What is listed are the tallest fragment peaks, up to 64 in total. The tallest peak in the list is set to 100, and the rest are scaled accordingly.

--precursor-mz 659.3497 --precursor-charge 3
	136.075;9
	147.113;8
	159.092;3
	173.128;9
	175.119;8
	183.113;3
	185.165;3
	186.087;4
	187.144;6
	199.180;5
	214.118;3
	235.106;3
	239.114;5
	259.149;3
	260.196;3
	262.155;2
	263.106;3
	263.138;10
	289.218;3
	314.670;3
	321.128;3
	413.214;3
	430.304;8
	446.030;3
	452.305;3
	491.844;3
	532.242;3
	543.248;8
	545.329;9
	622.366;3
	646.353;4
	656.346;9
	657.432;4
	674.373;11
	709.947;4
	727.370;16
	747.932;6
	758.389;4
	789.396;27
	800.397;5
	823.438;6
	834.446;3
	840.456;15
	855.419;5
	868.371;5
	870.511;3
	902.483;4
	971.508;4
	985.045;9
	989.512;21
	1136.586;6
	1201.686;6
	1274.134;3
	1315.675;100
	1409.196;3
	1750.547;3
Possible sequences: {"GKENNIAIFSIDEN[Deamidated]GILK": "weak", "GKENNIAIFSIDEN[Deamidated]GLLK": "weak"}
The sequence fits with Ile and with Leu.
Fragment matches under the best match: {"147.113": "y1+", "260.196": "y2+", "187.144": "y3++", "430.304": "y4+", "545.329": "y5+", "674.373": "y6+", "789.396": "y7+", "902.483": "y8+", "989.512": "y9+", "1136.586": "y10+", "543.248": "b5+", "727.370": "b7+", "840.456": "b8+", "971.508": "y9-H2O+", "823.438": "b8-NH3+", "413.214": "NNIA internal"}

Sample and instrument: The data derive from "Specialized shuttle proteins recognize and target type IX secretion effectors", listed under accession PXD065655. The sample originates from Flavobacterium johnsoniae. Sample details: strain: CJ1827 (streptomycin-resistant derivative of ATCC 17061); material: cell lysate; medium: Casitone Yeast Extract (CYE); extract: anti-GFP co-immunoprecipitation after DSSO cross-linking. The digesting enzyme was trypsin. Spectrometer: Q Exactive Plus. The peak lists were processed by MaxQuant, which moves fragments of known charge to their 1+ m/z.